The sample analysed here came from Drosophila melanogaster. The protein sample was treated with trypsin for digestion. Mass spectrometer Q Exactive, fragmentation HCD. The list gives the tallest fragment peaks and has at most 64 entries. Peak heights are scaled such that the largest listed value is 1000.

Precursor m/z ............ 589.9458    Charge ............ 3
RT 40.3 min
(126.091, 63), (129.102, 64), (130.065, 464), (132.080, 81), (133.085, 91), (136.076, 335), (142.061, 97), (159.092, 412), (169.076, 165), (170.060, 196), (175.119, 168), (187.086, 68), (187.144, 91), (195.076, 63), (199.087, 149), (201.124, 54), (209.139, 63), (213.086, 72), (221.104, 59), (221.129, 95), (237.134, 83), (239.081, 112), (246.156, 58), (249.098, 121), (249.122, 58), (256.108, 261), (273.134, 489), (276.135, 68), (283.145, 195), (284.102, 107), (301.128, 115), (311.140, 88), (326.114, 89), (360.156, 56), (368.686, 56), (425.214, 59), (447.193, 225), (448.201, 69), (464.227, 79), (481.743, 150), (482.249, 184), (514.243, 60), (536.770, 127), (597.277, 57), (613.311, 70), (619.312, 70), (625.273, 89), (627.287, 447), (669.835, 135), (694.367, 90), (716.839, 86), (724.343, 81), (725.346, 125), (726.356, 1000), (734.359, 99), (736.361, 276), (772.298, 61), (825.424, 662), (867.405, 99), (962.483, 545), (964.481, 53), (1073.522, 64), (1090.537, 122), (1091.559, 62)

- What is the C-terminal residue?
  Arginine (R)

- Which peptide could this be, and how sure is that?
  #1 NWETFQHVVYW(diox)AR [very likely, 90%]

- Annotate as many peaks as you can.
  y1 175.119
y2 246.156
y3 464.227
y4 627.287
y5 726.356
y6 825.424
y7 962.483
y7++ 481.743
y8 1090.537
y9++ 619.312
y10++ 669.835
y11++ 734.359
b2 301.128
y3-NH3 447.193
y8-NH3 1073.522
y11-H2O++ 725.346
b2-NH3 284.102
a2 273.134
int. HV-CO 209.139
int. TF-CO 221.129
int. HV 237.134
int. TF 249.122
int. FQ 276.135
int. TFQH 514.243
immonium Y 136.076
immonium W 159.092

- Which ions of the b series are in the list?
  b2.

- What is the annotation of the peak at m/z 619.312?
  It is y9++ at m/z 619.312: the last 9 residues (FQHVVYWAR), charge 2+.

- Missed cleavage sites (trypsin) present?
  Count: 0.

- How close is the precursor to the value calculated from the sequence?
  The error is -0.5 ppm, given a calculated m/z of 589.9461.